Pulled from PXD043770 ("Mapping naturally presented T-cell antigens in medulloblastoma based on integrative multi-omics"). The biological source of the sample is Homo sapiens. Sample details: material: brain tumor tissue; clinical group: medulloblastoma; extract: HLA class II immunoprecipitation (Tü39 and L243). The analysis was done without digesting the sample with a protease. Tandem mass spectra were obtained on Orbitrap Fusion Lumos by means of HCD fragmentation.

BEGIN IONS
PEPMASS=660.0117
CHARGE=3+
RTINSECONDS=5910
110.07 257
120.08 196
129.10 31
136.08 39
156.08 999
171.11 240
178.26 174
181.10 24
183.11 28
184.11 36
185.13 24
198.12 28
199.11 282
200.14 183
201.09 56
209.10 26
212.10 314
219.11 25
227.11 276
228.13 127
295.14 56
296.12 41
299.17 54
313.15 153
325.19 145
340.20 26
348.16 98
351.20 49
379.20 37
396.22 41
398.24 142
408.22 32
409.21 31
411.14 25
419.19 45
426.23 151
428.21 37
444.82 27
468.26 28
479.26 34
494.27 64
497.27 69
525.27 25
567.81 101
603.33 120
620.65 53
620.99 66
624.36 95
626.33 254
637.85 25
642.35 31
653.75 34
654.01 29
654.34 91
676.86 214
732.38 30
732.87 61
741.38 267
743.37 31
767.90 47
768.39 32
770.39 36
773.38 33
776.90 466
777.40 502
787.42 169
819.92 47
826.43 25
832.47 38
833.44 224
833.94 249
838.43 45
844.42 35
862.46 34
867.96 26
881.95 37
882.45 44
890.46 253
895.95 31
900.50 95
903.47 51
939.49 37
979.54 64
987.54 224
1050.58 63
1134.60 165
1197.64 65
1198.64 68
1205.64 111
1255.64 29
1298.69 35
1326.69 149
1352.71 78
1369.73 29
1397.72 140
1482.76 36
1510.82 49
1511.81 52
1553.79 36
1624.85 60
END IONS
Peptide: TPNLAEFAFSLYRQLAH 0.99
Chemical formula: C92H136N24O25
Monoisotopic mass: 1977.0108 Da
Precursor error: +1.2 ppm
Explained intensity: 83%
Cleavages seen: 16 of 16
From protein: Alpha-1-antitrypsin (SERPINA1, P01009)
Precursor neutral mass: 1977.013 Da
Assigned peaks: 110.07 imm. H, 120.08 imm. F, 136.08 imm. Y, 156.08 y1, 171.11 a2, 181.10 b2-H2O, 184.11 internal PN-CO, 185.13 internal LA, 199.11 b2, 200.14 internal NL-CO, 201.09 internal AE, 209.10 y2-H2O, 212.10 internal PN, 219.11 internal FA, 227.11 y2, 228.13 internal NL, 295.14 b3-H2O, 296.12 b3-NH3, 299.17 internal NLA, 313.15 b3, 325.19 internal PNL, 340.20 y3, 348.16 internal AEF, 396.22 internal PNLA, 398.24 a4, 408.22 b4-H2O, 409.21 b4-NH3, 419.19 internal AEFA, 426.23 b4, 428.21 internal NLAE, 468.26 y4, 479.26 b5-H2O, 494.27 y8++, 497.27 b5, 525.27 internal PNLAE, 567.81 y9++, 603.33 y10++, 624.36 y5, 626.33 y16+++, 654.01 prec-H2O+++, 654.34 prec-NH3+++, 676.86 y11++, 732.38 y12-H2O++, 732.87 y12-NH3++, 741.38 y12++, 767.90 y13-H2O++, 768.39 y13-NH3++, 770.39 y6-NH3, 773.38 b7, 776.90 y13++, 777.40 y13++ isotope, 787.42 y6, 819.92 b14++, 833.44 y14++, 833.94 y14++ isotope, 844.42 b8, 881.95 y15-NH3++, 882.45 y15-NH3++ isotope, 890.46 y15++, 900.50 y7, 903.47 b16-NH3++, 987.54 y8, 1134.60 y9, 1205.64 y10, 1352.71 y11